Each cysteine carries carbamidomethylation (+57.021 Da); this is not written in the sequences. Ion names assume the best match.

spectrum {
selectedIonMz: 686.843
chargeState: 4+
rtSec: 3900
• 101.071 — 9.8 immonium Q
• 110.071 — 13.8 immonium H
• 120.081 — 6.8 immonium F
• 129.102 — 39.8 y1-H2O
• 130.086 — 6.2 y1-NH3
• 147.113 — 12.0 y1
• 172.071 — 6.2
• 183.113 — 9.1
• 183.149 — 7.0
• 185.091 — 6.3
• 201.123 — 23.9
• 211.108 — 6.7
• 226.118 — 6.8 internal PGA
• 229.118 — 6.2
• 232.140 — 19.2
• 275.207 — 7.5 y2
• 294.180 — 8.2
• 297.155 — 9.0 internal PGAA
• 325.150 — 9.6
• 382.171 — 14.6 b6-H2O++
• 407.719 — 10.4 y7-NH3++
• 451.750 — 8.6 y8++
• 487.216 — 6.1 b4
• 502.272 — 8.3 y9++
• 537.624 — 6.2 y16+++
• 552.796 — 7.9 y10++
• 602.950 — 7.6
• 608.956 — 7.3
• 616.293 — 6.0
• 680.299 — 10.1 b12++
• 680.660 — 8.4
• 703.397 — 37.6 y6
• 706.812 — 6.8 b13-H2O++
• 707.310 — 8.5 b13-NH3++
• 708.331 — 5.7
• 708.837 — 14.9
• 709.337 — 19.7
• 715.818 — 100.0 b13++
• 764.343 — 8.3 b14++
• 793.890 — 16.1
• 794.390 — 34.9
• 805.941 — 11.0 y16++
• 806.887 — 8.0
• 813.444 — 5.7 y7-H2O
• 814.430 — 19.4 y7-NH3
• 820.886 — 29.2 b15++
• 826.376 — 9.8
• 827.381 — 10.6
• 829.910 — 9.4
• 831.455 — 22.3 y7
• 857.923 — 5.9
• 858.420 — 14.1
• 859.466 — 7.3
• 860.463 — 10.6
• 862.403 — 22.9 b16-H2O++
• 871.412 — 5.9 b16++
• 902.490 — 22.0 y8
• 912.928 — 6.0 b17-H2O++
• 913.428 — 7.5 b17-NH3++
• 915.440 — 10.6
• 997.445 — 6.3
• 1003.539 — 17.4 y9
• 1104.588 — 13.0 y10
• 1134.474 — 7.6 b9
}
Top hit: DDKQFFTDHPGAAPITTAQGEELKK, probability 0.99
Modifications: none | Elemental formula: C121H186N32O41 | Explained intensity: 63% | Bond coverage: 12 of 24 | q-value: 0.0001

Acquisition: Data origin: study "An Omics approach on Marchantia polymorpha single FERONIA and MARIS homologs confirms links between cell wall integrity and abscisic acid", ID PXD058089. Sample: Marchantia polymorpha. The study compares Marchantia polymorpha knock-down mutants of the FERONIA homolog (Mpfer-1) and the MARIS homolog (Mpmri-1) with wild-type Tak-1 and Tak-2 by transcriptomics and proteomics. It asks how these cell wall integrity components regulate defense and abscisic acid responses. The sample: run type: fraction series; material: thallus with rhizoids; pooled conditions: Tak-1, Tak-2, Mpfer-1, Mpmri-1; extract: strong cation exchange fractionation; fraction: SCX fraction 7. The peptides result from digestion with trypsin. The fragmentation method was HCD, and the measurements were made on Q Exactive Plus.